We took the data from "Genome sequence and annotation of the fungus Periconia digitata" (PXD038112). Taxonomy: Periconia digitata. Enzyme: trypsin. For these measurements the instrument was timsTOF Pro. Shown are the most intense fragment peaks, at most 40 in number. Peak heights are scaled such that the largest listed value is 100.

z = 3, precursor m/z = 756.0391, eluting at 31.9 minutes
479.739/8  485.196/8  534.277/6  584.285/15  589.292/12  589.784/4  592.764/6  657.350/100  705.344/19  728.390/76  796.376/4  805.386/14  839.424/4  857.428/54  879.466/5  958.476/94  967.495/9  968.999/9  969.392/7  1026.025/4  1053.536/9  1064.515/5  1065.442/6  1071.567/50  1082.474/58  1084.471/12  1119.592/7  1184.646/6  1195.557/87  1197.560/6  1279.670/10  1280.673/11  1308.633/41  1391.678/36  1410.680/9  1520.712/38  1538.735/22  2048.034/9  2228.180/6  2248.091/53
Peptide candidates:
1) MSNPC[+57.0215]HIELILTEAPENVAK, probable
Molecular formula: C97H160N26O32S2; Calculated monoisotopic mass: 2265.1133 Da; Matched intensity: 81%; Protein match: Large ribosomal subunit protein uL22 (PDIGIT_LOCUS9405, A0A9W4UIG9); Organism: Periconia digitata; Neutral mass: 2265.095 Da; Order not fixed by the main ion series: M1-S2, P4-E8, P15-K20
Assignments:
479.74  y9^2
485.20  b8^2
657.35  y6
705.34  b12^2
728.39  y7
796.38  b14-18^2
805.39  b14^2
839.42  y8-18
857.43  y8
958.48  y9
967.50  y17^2
969.39  b8
1053.54  y10-18
1065.44  b9-17
1071.57  y10
1082.47  b9
1184.65  y11
1195.56  b10
1308.63  b11
1391.68  b12-18
1520.71  b13-18
1538.74  b13
2048.03  y18